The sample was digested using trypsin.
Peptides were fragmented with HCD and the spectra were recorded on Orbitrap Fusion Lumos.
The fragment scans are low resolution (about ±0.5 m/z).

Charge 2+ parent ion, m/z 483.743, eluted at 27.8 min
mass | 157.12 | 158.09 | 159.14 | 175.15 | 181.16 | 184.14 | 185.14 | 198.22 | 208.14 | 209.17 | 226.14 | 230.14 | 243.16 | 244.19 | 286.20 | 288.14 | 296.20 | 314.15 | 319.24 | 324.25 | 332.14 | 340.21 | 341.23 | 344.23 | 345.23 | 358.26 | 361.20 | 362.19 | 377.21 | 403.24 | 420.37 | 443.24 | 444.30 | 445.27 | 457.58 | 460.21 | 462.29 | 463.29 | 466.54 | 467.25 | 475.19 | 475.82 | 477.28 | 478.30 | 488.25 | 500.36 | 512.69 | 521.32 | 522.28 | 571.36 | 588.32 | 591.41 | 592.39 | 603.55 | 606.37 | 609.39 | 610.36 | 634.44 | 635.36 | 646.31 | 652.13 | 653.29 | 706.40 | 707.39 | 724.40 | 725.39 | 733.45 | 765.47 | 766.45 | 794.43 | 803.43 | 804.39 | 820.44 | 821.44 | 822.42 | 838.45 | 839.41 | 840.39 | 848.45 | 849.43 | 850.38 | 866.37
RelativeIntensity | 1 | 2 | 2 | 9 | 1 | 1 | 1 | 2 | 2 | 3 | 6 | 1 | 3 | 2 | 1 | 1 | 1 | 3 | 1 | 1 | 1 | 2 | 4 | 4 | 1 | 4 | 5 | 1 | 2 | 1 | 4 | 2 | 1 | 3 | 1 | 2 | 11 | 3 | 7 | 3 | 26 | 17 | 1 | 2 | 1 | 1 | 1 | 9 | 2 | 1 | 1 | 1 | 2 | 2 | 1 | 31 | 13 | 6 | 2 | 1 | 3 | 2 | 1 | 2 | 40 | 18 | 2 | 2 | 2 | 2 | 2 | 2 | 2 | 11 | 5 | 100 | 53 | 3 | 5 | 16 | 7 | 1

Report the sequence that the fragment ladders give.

With m/z 483.743 and charge 2+, the precursor has a neutral mass of 965.471 Da.

y series read C-terminus first; origin at water plus a proton (19.018):
y1 175.15: +156.13 = R
y2 361.20: +186.05 = W
y3 462.29: +101.09 = T
y4 609.39: +147.10 = F
y5 724.40: +115.01 = D
y6 838.45: +114.05 = N
Delta mass, final y ion to intact peptide (MH+): 128.03 = K/Q

b ions in order from the N-terminus, measured from a proton (1.007):
b2 243.16: +242.15 = a mass that would fit E + L/I, or K/Q + N
b3 358.26: +115.10 = D

The match is KNDFTWR (calculated mass 965.472 Da). Telling K from Q takes more than these masses.

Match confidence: very high, 99%
Explained peaks: y1 = 175.15; y2 = 361.20; y3 = 462.29; y4 = 609.39; y5 = 724.40; y6 = 838.45; b2 = 243.16; b3 = 358.26; y2-NH3 = 344.23; y3-NH3 = 445.27; y5-NH3 = 707.39; y6-H2O = 820.44; y6-NH3 = 821.44; b2-NH3 = 226.14; b3-NH3 = 341.23; W immonium = 159.14; y2 isotope = 362.19; y3 isotope = 463.29; y4 isotope = 610.36; y5 isotope = 725.39; y6-NH3 isotope = 822.42; y6 isotope = 839.41